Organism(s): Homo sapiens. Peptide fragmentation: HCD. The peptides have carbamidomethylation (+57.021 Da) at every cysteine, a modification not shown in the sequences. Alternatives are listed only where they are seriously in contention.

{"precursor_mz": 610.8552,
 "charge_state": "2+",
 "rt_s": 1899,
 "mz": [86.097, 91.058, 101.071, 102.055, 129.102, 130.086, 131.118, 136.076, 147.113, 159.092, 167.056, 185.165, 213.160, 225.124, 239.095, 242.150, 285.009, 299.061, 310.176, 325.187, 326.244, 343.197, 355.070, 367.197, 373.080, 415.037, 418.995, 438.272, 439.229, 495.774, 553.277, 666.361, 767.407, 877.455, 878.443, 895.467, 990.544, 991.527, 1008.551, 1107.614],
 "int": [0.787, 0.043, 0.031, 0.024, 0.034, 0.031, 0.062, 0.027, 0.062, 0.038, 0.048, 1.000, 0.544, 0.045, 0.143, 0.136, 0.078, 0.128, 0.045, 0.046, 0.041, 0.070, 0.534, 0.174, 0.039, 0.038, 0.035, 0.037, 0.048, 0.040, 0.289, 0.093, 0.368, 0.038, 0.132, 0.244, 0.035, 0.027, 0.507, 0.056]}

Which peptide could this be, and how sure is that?
1) LVLQTIWGYK: 99%

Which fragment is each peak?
{"y1": 147.113, "y2": 310.176, "y3": 367.197, "y4": 553.277, "y5": 666.361, "y6": 767.407, "y7": 895.467, "y8": 1008.551, "y9": 1107.614, "b2": 213.160, "b3": 326.244, "y1-H2O": 129.102, "y1-NH3": 130.086, "y7-H2O": 877.455, "y7-NH3": 878.443, "y7-H2O++": 439.229, "y8-H2O": 990.544, "y8-NH3": 991.527, "y8-H2O++": 495.774, "a2": 185.165, "internal LQ": 242.150, "internal LQT-H2O": 325.187, "internal LQT": 343.197, "immonium L/I": 86.097, "immonium Q": 101.071, "immonium Y": 136.076, "immonium W": 159.092}